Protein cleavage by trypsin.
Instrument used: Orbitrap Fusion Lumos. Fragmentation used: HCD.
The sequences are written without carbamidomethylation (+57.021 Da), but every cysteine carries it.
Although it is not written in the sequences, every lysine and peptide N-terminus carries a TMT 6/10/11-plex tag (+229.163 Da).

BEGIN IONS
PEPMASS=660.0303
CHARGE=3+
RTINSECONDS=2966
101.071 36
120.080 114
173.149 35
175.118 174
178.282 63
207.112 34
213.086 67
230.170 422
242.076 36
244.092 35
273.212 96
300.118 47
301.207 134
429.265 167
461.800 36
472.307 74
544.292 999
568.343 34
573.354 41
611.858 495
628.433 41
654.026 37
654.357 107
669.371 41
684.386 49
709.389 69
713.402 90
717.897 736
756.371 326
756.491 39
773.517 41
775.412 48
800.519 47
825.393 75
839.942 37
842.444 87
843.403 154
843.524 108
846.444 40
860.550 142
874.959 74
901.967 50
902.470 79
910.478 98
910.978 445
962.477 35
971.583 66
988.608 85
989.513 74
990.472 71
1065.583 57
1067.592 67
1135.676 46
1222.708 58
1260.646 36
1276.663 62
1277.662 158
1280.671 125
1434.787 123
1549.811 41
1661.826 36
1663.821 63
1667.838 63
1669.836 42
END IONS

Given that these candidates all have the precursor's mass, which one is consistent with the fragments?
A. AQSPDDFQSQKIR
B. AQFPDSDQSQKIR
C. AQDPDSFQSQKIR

AQDPDSFQSQKIR, labeled C.

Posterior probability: 0.99
Ions assigned:
immonium Q	101.071
immonium F	120.080
y1	175.118
DP internal	213.086
cleaved tag	230.170
QD internal	244.092
a1	273.212
PDS internal	300.118
b1	301.207
b2	429.265
b3	544.292
y7^2	568.343
SQK internal	573.354
y8^2	611.858
y3-17	628.433
p-18^3	654.026
p-17^3	654.357
y9^2	669.371
y10-17^2	709.389
y10^2	717.897
b5	756.371
y4-17	756.491
y4	773.517
y11^2	775.412
b6-18	825.393
b6	843.403
y5-17	843.524
y5	860.550
a7	962.477
y6-17	971.583
y6	988.608
b7	990.472
y7	1135.676
y8	1222.708
y10	1434.787
y11	1549.811